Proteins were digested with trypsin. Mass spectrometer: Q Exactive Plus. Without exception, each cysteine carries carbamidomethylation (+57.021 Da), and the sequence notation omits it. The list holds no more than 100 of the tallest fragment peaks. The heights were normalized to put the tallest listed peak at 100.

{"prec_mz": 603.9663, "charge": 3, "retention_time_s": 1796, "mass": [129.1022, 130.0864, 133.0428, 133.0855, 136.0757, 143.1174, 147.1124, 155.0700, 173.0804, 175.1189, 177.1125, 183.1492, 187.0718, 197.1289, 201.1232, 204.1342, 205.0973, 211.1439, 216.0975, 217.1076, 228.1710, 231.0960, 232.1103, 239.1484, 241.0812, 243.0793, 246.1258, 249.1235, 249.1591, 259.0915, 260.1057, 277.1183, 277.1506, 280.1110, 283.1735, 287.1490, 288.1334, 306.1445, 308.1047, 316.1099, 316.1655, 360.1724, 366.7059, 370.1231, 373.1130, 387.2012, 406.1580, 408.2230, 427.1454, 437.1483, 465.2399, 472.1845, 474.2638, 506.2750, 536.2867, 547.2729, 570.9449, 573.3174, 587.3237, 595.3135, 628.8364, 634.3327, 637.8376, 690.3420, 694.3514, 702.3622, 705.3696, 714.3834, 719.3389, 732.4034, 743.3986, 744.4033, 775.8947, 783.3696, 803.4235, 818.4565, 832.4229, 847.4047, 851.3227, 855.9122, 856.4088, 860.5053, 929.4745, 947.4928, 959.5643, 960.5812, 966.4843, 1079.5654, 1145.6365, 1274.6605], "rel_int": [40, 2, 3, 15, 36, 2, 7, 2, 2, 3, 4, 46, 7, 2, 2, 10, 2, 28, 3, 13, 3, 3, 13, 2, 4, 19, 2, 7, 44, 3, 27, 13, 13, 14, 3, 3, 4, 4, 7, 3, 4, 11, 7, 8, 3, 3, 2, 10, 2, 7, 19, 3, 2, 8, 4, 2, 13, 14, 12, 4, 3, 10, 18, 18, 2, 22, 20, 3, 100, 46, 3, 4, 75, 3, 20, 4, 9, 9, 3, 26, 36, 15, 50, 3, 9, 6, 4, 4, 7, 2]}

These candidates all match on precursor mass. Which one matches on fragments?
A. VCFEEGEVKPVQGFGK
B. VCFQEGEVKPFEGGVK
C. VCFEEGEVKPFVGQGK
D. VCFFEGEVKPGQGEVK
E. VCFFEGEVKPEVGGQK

The answer is A, VCFEEGEVKPVQGFGK.

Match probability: 99%
Fragment assignments: 147.1124 (y1), 204.1342 (y2), 408.2230 (y4), 536.2867 (y5), 732.4034 (y7), 366.7059 (y7++), 860.5053 (y8), 959.5643 (y9), 1145.6365 (y11), 573.3174 (y11++), 1274.6605 (y12), 637.8376 (y12++), 702.3622 (y13++), 775.8947 (y14++), 855.9122 (y15++), 570.9449 (y15+++), 260.1057 (b2), 851.3227 (b7), 129.1022 (y1-H2O), 130.0864 (y1-NH3), 628.8364 (y12-H2O++), 847.4047 (y15-NH3++), 232.1103 (a2), 406.1580 (int FEE), 437.1483 (int CFE), 133.0428 (immonium C(cam)), 856.4088 (y15++ isotope)